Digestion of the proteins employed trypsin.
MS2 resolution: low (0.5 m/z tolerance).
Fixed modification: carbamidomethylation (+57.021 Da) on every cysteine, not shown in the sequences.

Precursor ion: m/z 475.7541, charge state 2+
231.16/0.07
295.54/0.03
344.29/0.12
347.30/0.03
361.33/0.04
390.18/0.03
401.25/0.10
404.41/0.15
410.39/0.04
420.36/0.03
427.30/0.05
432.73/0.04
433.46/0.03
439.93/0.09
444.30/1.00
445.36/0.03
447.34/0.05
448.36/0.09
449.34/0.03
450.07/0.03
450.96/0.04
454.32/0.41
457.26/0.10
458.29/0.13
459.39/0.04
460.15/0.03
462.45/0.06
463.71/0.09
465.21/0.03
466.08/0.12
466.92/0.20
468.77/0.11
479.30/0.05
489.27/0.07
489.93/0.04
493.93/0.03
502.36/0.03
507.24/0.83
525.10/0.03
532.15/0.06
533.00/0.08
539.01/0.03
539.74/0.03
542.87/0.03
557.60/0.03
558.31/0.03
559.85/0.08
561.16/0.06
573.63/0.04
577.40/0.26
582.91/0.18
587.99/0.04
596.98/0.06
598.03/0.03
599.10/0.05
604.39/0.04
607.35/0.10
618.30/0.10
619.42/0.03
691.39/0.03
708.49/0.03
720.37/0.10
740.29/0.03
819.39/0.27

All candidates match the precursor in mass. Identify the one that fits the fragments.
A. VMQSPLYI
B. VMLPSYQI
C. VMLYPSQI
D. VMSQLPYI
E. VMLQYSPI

VMLYPSQI (C). b and y ions matched: 5 for A, 6 for B, 10 for C, 4 for D and 6 for E.

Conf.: 0.99
Marked peaks: {"b(2)": 231.16, "b(3)": 344.29, "y(3)": 347.30, "y(4)-NH3": 427.30, "y(4)": 444.30, "y(4) 13C": 445.36, "parent-H2O^2": 466.92, "a(4)": 479.30, "b(4)-H2O": 489.27, "b(4)": 507.24, "b(5)": 604.39, "y(5)": 607.35, "b(6)": 691.39, "y(6)": 720.37, "b(7)": 819.39}